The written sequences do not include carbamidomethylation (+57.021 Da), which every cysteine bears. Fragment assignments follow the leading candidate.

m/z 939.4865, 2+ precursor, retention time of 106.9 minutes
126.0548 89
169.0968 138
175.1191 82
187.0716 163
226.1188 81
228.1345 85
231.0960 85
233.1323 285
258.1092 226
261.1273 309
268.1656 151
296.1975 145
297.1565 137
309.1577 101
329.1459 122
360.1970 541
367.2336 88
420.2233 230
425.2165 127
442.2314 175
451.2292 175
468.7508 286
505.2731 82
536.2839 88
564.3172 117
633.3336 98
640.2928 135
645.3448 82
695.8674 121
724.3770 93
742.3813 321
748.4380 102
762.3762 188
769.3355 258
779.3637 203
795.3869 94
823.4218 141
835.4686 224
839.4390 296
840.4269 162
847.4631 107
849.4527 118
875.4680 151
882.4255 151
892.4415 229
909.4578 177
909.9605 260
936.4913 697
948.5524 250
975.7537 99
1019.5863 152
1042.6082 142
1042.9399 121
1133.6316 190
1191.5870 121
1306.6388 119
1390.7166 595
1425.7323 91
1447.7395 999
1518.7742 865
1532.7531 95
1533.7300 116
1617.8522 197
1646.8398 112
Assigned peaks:
ion	m/z
y1	175.1191
y3	451.2292
y4	564.3172
y6	748.4380
y7	835.4686
y8	948.5524
y9	1019.5863
y10	1133.6316
y12	1390.7166
y12^2+	695.8674
y13	1447.7395
y13^2+	724.3770
y14	1518.7742
y15	1617.8522
b2	261.1273
b3	360.1970
b3-64	296.1975
b4-64	367.2336
b8-64	795.3869
a2	233.1323
int(AGP)	226.1188
int(VAG)	228.1345
Proposed peptide: M(ox)LVAGPCNALSALLFER
Confidence in the match: near certain
Next best: none found
PTMs: oxidation on M1; Molecular formula: C82H136N22O24S2; Monoisotopic mass: 1876.9539 Da; Explained intensity: 45%; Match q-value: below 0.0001; Source protein: Carrier superfamily protein (TGME49_208560, S8FC35); Position in protein: 640-656; Taxon: Toxoplasma gondii; Measured neutral mass: 1876.958 Da

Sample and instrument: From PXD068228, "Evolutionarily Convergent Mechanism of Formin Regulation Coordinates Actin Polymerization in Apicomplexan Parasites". Sample species: Toxoplasma gondii ME49. Recorded for this sample: strain: ME49; extract: in-gel tryptic digest. Proteins were subjected to digestion with trypsin. The instrument used was Orbitrap Eclipse.